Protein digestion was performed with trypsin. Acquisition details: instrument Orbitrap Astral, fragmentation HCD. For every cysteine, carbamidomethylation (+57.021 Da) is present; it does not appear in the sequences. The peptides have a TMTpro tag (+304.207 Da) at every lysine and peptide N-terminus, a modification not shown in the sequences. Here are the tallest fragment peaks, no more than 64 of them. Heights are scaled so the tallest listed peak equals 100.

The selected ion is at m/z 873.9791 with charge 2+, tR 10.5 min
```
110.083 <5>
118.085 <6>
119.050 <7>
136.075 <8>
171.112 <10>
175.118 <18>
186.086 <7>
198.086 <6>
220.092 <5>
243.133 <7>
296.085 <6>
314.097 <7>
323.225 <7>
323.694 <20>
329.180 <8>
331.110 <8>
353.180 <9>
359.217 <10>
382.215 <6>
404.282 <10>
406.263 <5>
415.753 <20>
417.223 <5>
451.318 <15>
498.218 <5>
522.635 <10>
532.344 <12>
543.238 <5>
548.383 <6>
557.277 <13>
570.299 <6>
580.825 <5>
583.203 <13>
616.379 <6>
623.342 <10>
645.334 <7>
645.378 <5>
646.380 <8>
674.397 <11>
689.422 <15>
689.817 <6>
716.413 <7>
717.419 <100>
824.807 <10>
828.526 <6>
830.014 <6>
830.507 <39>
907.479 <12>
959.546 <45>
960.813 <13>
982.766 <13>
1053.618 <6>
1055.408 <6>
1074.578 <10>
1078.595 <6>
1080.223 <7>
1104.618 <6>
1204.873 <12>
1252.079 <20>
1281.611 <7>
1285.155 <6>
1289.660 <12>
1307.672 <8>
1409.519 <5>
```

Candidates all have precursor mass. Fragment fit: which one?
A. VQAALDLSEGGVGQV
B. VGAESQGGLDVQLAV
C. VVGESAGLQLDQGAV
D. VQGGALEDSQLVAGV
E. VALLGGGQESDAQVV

(D)
Matches (b and y ions) = 3 for A, 3 for B, 3 for C, 9 for D and 2 for E.

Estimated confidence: 99%
Labelled peaks: 717.419 (b5) | 959.546 (b7) | 830.507 (b6) | 689.422 (a5) | 532.344 (b2) | 1289.660 (b10) | 404.282 (b1) | 1074.578 (b8) | 329.180 (internal SQL) | 646.380 (b4) | 186.086 (internal GGA) | 118.085 (y1)